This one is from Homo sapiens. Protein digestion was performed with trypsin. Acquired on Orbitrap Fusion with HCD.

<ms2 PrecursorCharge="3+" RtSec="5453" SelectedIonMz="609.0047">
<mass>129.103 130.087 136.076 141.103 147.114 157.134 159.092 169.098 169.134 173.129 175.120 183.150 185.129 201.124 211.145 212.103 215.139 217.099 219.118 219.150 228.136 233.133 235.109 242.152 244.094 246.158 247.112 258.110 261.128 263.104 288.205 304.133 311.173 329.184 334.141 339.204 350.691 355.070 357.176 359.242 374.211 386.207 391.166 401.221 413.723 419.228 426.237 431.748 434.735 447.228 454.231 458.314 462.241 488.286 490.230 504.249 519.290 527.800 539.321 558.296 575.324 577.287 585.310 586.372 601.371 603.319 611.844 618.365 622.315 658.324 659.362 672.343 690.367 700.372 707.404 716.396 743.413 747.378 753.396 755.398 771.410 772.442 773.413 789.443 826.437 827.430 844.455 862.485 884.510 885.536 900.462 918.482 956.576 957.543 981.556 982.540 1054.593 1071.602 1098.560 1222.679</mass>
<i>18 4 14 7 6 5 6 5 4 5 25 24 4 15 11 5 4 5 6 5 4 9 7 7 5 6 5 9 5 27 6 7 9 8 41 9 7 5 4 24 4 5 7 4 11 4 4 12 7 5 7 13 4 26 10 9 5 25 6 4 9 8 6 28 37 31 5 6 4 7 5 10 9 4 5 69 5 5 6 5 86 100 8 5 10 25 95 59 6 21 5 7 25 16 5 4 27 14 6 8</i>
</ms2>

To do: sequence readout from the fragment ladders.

Precursor: m/z 609.0047; charge: 3+; neutral mass: 1823.992 Da.

Start at 19.018 (water plus a proton) and follow the y series from the C-terminus:
y1 175.120: +156.102 = R
y2 288.205: +113.085 = L/I
y3 359.242: +71.037 = A
y4 488.286: +129.044 = E
y5 601.371: +113.085 = L/I
y6 716.396: +115.025 = D
y7 844.455: +128.059 = Q
y8 957.543: +113.088 = L/I
y9 1054.593: +97.050 = P
y11 1222.679: +168.086 = a mass that would fit A + P
How far from the last y ion to MH+? 602.32 = a gap of unknown composition

b series read N-terminus first; origin at a proton (1.007):
b2 201.124: +200.117 = a mass that would fit L/I + S, or T + V
b 504.249: +303.125 = a mass that would fit M(+15.99) + R
b 603.319: +99.070 = V
b 700.372: +97.053 = P
b 771.410: +71.038 = A
b 981.556: +210.146 = a mass that would fit L/I + P

Together the steps give (200.117 Da)(303.125 Da)VPAPLQDLEALR, with each open stretch written as its mass. I and L are not distinguished.

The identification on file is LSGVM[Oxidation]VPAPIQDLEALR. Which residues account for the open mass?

200.117 Da is LS, whose residues add up to 200.116.
303.125 Da is GVM[Oxidation], whose residues add up to 303.125.
Whole peptide: calculated 1823.982 Da, measured 1823.992.

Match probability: 99%
Matched peaks:
141.103	int(PA-CO)
157.134	int(AL-CO)
169.098	int(PA)
173.129	a2
175.120	y1
183.150	int(PI-CO)
185.129	int(AL)
201.124	b2
211.145	int(PI)
219.118	int(VM[Oxidation]-CO)
242.152	int(IQ)
244.094	int(QD)
247.112	int(VM[Oxidation])
288.205	y2
304.133	int(GVM[Oxidation])
339.204	b4-H2O
357.176	int(IQD)
359.242	y3
391.166	int(SGVM[Oxidation])
413.723	y7-H2O++
454.231	int(PIQD)
488.286	y4
504.249	b5
519.290	y9-NH3++
527.800	y9++
539.321	b6-CH4SO
575.324	a6
585.310	b6-H2O
601.371	y5
603.319	b6
611.844	y11++
700.372	b7
716.396	y6
743.413	a8
753.396	b8-H2O
771.410	b8
826.437	y7-H2O
827.430	y7-NH3
844.455	y7
957.543	y8
981.556	b10
1054.593	y9
1222.679	y11